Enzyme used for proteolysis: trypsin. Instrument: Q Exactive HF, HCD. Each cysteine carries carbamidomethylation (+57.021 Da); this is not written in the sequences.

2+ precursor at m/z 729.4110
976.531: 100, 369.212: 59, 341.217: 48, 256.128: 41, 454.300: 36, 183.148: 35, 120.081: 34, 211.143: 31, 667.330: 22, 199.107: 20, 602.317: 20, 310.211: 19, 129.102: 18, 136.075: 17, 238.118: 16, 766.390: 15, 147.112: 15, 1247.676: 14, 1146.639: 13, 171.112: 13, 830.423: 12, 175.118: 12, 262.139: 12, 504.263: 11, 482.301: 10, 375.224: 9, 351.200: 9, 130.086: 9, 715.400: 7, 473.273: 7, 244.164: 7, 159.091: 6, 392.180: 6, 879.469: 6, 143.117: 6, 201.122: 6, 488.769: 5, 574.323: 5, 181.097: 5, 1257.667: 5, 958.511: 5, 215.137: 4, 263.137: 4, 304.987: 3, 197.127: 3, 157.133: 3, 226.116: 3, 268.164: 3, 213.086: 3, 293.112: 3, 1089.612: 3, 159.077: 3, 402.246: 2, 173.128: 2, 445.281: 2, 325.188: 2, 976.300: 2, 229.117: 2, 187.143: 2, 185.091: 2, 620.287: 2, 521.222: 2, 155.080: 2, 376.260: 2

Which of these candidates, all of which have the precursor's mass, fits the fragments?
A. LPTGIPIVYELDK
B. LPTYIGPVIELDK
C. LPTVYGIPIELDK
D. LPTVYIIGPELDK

Candidate A: LPTGIPIVYELDK. Matches (b and y ions) = 15 for A, 7 for B, 8 for C and 8 for D.

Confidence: almost certain
Ions assigned: 147.11 (y1), 262.14 (y2), 375.22 (y3), 504.26 (y4), 667.33 (y5), 766.39 (y6), 879.47 (y7), 976.53 (y8), 488.77 (y8++), 1089.61 (y9), 1146.64 (y10), 1247.68 (y11), 211.14 (b2), 369.21 (b4), 482.30 (b5), 129.10 (y1-H2O), 130.09 (y1-NH3), 958.51 (y8-H2O), 351.20 (b4-H2O), 183.15 (a2), 341.22 (a4), 454.30 (a5), 143.12 (internal GI-CO), 159.08 (internal TG), 171.11 (internal GI), 181.10 (internal PT-H2O), 199.11 (internal PT), 201.12 (internal LD-CO), 229.12 (internal LD), 238.12 (internal PTG-H2O), 256.13 (internal PTG), 263.14 (internal VY), 268.16 (internal GIP), 293.11 (internal YE), 310.21 (internal PIV), 392.18 (internal VYE), 473.27 (internal PIVY), 521.22 (internal YELD), 602.32 (internal PIVYE), 715.40 (internal PIVYEL), 136.08 (immonium Y)